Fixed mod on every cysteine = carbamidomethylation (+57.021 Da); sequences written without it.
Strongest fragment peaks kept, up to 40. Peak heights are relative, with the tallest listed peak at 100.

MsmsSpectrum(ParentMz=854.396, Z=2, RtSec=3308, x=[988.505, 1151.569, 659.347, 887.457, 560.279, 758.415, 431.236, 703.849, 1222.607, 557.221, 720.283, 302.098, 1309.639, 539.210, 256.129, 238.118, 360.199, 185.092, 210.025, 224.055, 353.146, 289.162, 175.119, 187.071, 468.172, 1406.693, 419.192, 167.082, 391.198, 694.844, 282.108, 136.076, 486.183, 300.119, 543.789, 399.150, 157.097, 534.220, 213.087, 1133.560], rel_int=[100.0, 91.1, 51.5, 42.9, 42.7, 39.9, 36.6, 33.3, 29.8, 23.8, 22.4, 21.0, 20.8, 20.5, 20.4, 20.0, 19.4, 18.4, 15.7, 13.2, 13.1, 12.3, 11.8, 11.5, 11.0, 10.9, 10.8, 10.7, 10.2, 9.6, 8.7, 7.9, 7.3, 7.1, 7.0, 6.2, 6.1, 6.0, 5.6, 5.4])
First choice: ADDPSAYTEVVEAANR
Estimated confidence: confident
Modified residues: none
Matched intensity: 92%
Cleavages seen: 14 of 15
Protein: Clathrin heavy chain (PLOB_00011199, A0ABN8NFW4)
Protein positions: 1132-1147
Protein's organism: Porites lobata
Neutral mass: 1706.777 Da
Order not shown by the fragments: A1-D2
Ion assignments: 175.12 -> y1; 289.16 -> y2; 360.20 -> y3; 431.24 -> y4; 560.28 -> y5; 659.35 -> y6; 758.42 -> y7; 887.46 -> y8; 988.51 -> y9; 1151.57 -> y10; 1222.61 -> y11; 1309.64 -> y12; 1406.69 -> y13; 703.85 -> y13^2; 187.07 -> b2; 302.10 -> b3; 399.15 -> b4; 486.18 -> b5; 557.22 -> b6; 720.28 -> b7; 1133.56 -> y10-H2O; 694.84 -> y13-H2O^2; 468.17 -> b5-H2O; 539.21 -> b6-H2O; 157.10 -> internal PS-CO; 167.08 -> internal PS-H2O; 185.09 -> internal PS; 213.09 -> internal DP; 238.12 -> internal PSA-H2O; 256.13 -> internal PSA; 282.11 -> internal DPS-H2O; 300.12 -> internal DPS; 419.19 -> internal PSAY; 136.08 -> imm Y

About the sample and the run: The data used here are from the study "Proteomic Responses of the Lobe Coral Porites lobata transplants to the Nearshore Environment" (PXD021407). organism=Porites lobata. Digested with trypsin. Measured on Q Exactive (HCD).